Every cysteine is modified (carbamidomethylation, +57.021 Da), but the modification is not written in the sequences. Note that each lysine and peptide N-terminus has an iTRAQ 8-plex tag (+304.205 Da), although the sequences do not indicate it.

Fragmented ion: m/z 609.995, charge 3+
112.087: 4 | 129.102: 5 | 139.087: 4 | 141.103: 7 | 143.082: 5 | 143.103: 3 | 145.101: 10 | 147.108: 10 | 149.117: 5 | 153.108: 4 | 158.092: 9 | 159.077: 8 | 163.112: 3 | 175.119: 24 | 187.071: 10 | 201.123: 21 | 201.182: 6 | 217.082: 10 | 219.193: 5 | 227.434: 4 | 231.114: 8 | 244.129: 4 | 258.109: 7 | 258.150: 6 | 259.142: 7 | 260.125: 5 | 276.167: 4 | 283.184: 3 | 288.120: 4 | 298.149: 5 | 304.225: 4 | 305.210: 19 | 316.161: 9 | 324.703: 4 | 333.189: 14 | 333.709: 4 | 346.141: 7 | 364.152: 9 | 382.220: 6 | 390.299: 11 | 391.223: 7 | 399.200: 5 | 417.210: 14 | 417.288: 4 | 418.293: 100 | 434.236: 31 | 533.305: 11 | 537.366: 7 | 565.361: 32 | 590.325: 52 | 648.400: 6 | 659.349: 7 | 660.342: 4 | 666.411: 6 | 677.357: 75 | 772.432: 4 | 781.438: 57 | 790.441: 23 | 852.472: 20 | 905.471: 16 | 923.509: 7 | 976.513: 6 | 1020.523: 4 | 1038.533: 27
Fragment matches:
ion	m/z
immonium R-NH3	112.087
int. AA	143.082
y1-NH3	158.092
int. TG	159.077
y1	175.119
int. DA	187.071
int. LS	201.123
int. TD	217.082
int. SGV	244.129
int. DAA	258.109
y5-H2O++	258.150
y2-NH3	259.142
int. TGT	260.125
y2	276.167
int. TDA	288.120
cleaved tag	305.210
y3-NH3	316.161
y3	333.189
int. FTD-H2O	346.141
int. FTD	364.152
a1	390.299
y4-NH3	417.210
b1	418.293
y4	434.236
y5	533.305
a2	537.366
b2	565.361
y6	590.325
b3-H2O	648.400
y7-H2O	659.349
y7-NH3	660.342
b3	666.411
y7	677.357
y8-H2O	772.432
b4	781.438
y8	790.441
b5	852.472
y9	905.471
b6	923.509
y10	976.513
b7-H2O	1020.523
b7	1038.533
Proposed peptide: IFTDAADLSGVTGTR (firm)
Mods: only the fixed ones; Elemental formula: C72[13C]7H130N21[15N]O27; Backbone bonds with an ion: 14 of 14; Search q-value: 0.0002; From protein: Serpin domain-containing protein (LOC102175387, A0A452F854); Organism: Capra hircus; Precursor neutral mass: 1826.963 Da; Residues whose order the peaks leave open: none

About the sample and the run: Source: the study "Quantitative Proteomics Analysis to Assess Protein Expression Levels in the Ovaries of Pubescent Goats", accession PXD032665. The sample comes from Capra hircus. Protease for the digest: trypsin. Data were collected on Q Exactive HF.